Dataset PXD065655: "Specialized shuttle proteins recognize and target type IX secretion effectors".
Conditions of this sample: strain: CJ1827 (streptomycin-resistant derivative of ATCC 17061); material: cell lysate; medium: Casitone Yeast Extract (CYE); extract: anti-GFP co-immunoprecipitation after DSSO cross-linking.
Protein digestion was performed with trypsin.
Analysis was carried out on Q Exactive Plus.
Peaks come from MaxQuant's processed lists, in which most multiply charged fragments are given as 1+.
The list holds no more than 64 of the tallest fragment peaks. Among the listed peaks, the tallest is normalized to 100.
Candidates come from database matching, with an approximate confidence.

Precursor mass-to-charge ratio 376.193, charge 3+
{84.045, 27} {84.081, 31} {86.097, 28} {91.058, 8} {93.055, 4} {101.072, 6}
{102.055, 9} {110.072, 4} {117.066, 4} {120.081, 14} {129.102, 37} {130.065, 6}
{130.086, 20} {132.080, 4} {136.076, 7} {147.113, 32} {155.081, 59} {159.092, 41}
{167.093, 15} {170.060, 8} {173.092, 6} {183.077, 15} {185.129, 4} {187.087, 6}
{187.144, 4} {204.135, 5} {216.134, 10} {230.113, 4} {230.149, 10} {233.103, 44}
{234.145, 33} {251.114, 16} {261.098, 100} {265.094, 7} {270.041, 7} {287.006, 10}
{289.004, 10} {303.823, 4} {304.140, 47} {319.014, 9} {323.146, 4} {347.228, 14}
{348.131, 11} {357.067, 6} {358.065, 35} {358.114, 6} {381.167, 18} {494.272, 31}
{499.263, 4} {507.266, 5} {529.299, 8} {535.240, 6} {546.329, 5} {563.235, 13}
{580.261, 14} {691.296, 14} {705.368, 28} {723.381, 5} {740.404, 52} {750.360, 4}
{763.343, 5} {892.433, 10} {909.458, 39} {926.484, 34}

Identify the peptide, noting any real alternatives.
EAWH[Carbamidomethyl]QALSK
Confidence: 90%

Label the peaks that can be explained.
147.113 is y1, 234.145 is y2, 347.228 is y3, 546.329 is y5, 740.404 is y6, 926.484 is y7, 499.263 is y8++, 129.102 is y1-H2O, 130.086 is y1-NH3, 216.134 is y2-H2O, 529.299 is y5-NH3, 723.381 is y6-NH3, 909.458 is y7-NH3, 183.077 is b2-H2O, 563.235 is b4-H2O, 691.296 is b5-H2O, 102.055 is a1, 173.092 is a2, 507.266 is internal H[Carbamidomethyl]QAL, 580.261 is internal AWH[Carbamidomethyl]Q, 84.045 is immonium E-H2O, 84.081 is immonium K-NH3, 86.097 is immonium L/I, 101.072 is immonium Q, 110.072 is immonium H, 159.092 is immonium W

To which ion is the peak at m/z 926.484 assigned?
That's y7 at m/z 926.484, in other words the last 7 residues (WHQALSK), charge 1+.

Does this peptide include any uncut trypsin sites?
Zero missed sites.

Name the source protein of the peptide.
Carboxyl-terminal processing protease (SAMN05444388_101511, A0A1M5GQG6), residues 683 to 691.

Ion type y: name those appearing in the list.
y1, y2, y3, y5, y6, y7 and y8.